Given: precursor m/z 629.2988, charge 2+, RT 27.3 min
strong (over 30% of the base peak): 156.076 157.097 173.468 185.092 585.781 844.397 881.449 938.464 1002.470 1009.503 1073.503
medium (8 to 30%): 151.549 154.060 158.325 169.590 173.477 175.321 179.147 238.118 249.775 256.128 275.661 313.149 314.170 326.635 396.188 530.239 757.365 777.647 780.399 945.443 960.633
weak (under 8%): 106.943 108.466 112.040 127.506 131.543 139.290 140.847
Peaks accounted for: [(1009.503, "y(10)-CH4SO"), (1002.470, "y(9)"), (1073.503, "y(10)"), (185.092, "b(2)"), (844.397, "y(7)"), (585.781, "y(11)++"), (938.464, "y(9)-CH4SO"), (157.097, "a(2)"), (156.076, "y(1)"), (881.449, "y(8)-CH4SO"), (945.443, "y(8)"), (530.239, "y(4)"), (780.399, "y(7)-CH4SO"), (757.365, "y(6)"), (256.128, "b(3)"), (238.118, "b(3)-H2O"), (313.149, "b(4)"), (396.188, "b(5)-H2O")]
ID: SPAGTSVQNM(+15.99)LH
Confidence: 0.99
Formula: C51H84N16O19S
Share of listed intensity explained: 74%
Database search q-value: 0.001
Species: Homo sapiens
Neutral mass: 1256.583 Da
Residues the ladder does not order: V7-Q8, N9-L11

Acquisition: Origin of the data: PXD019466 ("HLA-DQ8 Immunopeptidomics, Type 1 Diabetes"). Source organism: Homo sapiens. Recorded for this sample: material: B lymphoblastoid cells (EBV-transformed), HLA-DQ8 immunopurified peptides; extract: anti-HLA-DQ immunoaffinity, acid elution. The spectra come from peptides that were not subjected to protease digestion. Instrument for these spectra: Orbitrap Fusion.